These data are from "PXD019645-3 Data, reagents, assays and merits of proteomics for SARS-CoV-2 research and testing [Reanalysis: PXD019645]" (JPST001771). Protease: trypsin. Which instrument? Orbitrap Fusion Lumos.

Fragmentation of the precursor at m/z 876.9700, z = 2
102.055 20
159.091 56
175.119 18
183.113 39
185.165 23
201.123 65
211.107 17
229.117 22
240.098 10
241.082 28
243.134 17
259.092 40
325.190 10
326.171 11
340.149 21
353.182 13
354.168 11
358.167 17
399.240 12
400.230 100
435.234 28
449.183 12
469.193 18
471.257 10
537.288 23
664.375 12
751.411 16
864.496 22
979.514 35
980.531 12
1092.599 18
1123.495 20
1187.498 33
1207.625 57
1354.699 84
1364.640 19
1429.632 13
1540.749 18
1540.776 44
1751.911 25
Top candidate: LVWFDLDLSTKPYR
Probability correct: 0.99
Also possible: nothing close
Chemical formula: C84H125N19O22 | Theoretical neutral mass: 1751.9247 Da | Error: +0.5 ppm | Matched intensity: 53% | Cleavages seen: 10 of 13 | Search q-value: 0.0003 | Precursor neutral mass: 1751.925 Da | Residues the ladder does not order: L1-V2, T10-K11, P12-Y13
Assigned peaks: 1354.699 (y11), 201.123 (int(LS)), 1207.625 (y10), 159.091 (W immonium), 1540.776 (y12), 183.113 (int(LS-H2O)), 979.514 (y8), 435.234 (y3), 185.165 (a2), 864.496 (y7), 229.117 (int(DL)), 175.119 (y1), 1092.599 (y9), 751.411 (y6), 399.240 (b3), 449.183 (int(WFD)), 664.375 (y5)